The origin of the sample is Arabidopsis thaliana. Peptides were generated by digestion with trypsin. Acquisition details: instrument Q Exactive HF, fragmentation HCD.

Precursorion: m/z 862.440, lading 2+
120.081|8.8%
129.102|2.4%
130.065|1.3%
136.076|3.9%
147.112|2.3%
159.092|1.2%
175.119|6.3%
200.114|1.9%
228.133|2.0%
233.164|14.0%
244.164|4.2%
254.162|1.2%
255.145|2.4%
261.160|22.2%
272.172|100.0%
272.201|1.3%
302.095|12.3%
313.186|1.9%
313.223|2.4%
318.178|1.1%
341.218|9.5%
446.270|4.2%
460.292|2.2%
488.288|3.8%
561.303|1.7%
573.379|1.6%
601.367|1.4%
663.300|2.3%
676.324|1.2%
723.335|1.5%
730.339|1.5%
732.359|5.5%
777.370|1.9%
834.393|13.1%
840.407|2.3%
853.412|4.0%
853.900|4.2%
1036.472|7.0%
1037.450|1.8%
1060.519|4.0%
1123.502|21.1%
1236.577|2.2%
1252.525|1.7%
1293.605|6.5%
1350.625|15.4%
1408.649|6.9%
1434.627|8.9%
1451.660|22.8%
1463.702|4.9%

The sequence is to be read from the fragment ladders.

The precursor ion (m/z 862.440, charge 2+) has a neutral mass of 1722.865 Da.

Reading from the C-terminal end, the y series starts at water plus a proton (19.018):
y1 175.119: +156.101 = R
y(n) 446.270: +271.151 = a gap of unknown composition
y(n) 561.303: +115.033 = D
y(n) 676.324: +115.021 = D
y(n) 777.370: +101.046 = T
y(n) 834.393: +57.023 = G
y(n) 1036.472: +202.079 = a gap that fits A + M, or T + T (order open)
y(n) 1123.502: +87.030 = S
y(n) 1236.577: +113.075 = L/I
y(n) 1293.605: +57.028 = G
y(n) 1350.625: +57.020 = G
y(n) 1463.702: +113.077 = L/I
From the last y ion up to MH+: 260.17 = a gap that fits F + L/I (order open)

Starting from a proton (1.007), the b series reads from the N-terminus:
b2 261.160: +260.153 = a gap that fits F + L/I (order open)
b(n) 488.288: +227.128 = a gap that fits A + R, or L/I + N, or Q + V (order open)
b(n) 601.367: +113.079 = L/I

Combined: (260.153 Da)LGGLS(202.079 Da)GTDD(271.151 Da)R. These steps give only the mass of each gap. Leu and Ile weigh the same, so both are written L.

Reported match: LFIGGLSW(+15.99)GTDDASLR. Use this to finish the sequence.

The gap of 260.153 is LF, calculated 260.152.
The gap of 202.079 is W(+15.99), calculated 202.074.
The gap of 271.151 is ASL, calculated 271.153.
Whole peptide: calculated 1722.858 Da, measured 1722.865.

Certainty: 90%
Labelled peaks: [(120.081, "Imm-F"), (159.092, "Imm-W"), (175.119, "y1"), (228.133, "internal IGG"), (233.164, "a2"), (261.160, "b2"), (302.095, "internal DDA"), (318.178, "internal FIG"), (341.218, "internal IGGL"), (446.270, "y4"), (460.292, "a5"), (488.288, "b5"), (561.303, "y5"), (573.379, "a6"), (601.367, "b6"), (676.324, "y6"), (732.359, "y14 2+"), (777.370, "y7"), (834.393, "y8"), (1036.472, "y9"), (1123.502, "y10"), (1236.577, "y11"), (1293.605, "y12"), (1350.625, "y13"), (1463.702, "y14")]